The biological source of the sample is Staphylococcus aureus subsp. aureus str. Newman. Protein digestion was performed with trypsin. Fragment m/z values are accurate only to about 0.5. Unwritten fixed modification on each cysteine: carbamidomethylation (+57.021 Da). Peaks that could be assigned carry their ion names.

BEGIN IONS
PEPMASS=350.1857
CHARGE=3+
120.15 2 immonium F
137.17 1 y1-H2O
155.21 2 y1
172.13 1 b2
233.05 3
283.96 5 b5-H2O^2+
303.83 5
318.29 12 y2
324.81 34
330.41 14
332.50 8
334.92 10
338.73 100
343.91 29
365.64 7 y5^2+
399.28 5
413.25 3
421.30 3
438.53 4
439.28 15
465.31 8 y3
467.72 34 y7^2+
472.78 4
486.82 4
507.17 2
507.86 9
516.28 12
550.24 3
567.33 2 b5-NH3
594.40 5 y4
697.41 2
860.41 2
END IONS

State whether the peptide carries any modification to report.
Yes, modified as follows: a heavy SILAC label on K4 and a heavy SILAC label on K8.

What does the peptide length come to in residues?
The peptide has 8 residues.

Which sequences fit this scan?
1) NGFK(+8)EFYK(+8) (high)

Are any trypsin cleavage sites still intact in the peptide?
None present.